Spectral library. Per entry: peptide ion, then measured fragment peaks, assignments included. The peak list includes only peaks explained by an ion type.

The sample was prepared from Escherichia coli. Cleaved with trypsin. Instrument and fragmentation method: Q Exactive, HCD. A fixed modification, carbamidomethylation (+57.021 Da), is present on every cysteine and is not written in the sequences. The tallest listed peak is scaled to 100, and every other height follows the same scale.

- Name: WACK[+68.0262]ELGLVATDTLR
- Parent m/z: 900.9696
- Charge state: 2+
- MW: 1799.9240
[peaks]
m/z 133.043; ab 26; label immonium C(cam)
m/z 159.092; ab 44; label immonium W
m/z 175.119; ab 31; label y1
m/z 230.129; ab 16; label a2
m/z 258.124; ab 22; label b2
m/z 357.159; ab 23; label CK[+68.0262] internal
m/z 389.251; ab 28; label y3
m/z 418.155; ab 22; label b3
m/z 486.202; ab 36; label CK[+68.0262]E internal
m/z 605.328; ab 17; label y5
m/z 676.364; ab 52; label y6
m/z 775.432; ab 46; label y7
m/z 888.516; ab 21; label y8
m/z 945.537; ab 100; label y9
m/z 1058.622; ab 66; label y10
m/z 1187.667; ab 54; label y11
m/z 1383.784; ab 23; label y12
Confidence: 0.99

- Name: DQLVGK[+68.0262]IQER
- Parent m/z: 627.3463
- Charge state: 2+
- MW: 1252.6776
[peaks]
m/z 175.120; ab 14; label y1
m/z 226.083; ab 6; label b2-H2O
m/z 227.066; ab 12; label b2-NH3
m/z 244.093; ab 100; label b2
m/z 254.149; ab 8; label GK[+68.0262] internal
m/z 304.162; ab 4; label y2
m/z 340.150; ab 4; label b3-NH3
m/z 357.177; ab 27; label b3
m/z 367.235; ab 6; label GK[+68.0262]I internal
m/z 432.220; ab 7; label y3
m/z 545.305; ab 11; label y4
m/z 741.423; ab 4; label y5
m/z 798.448; ab 81; label y6
m/z 897.516; ab 43; label y7
m/z 1010.605; ab 23; label y8
Confidence: 0.99

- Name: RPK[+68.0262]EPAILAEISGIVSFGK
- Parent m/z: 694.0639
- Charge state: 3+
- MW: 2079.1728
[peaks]
m/z 102.054; ab 9; label immonium E
m/z 120.081; ab 32; label immonium F
m/z 129.102; ab 16; label y1-H2O
m/z 157.134; ab 14; label AI-CO internal
m/z 169.097; ab 9; label PA internal
m/z 185.129; ab 21; label AI internal
m/z 201.087; ab 21; label AE internal
m/z 204.134; ab 28; label y2
m/z 258.145; ab 11; label ISG internal
m/z 314.171; ab 13; label LAE internal
m/z 338.693; ab 15; label b5++
m/z 351.203; ab 26; label y3
m/z 374.211; ab 11; label b6++
m/z 430.753; ab 21; label b7++
m/z 438.235; ab 50; label y4
m/z 487.296; ab 53; label b8++
m/z 522.814; ab 31; label b9++
m/z 537.303; ab 29; label y5
m/z 579.324; ab 17; label b4
m/z 587.336; ab 12; label b10++
m/z 707.409; ab 34; label y7
m/z 747.415; ab 67; label b6
m/z 794.440; ab 59; label y8
m/z 832.504; ab 24; label a7
m/z 860.499; ab 100; label b7
m/z 907.526; ab 22; label y9
m/z 945.589; ab 8; label a8
m/z 973.583; ab 24; label b8
m/z 1036.565; ab 17; label y10
m/z 1044.620; ab 14; label b9
m/z 1107.604; ab 15; label y11
m/z 1173.662; ab 34; label b10
Confidence: 0.99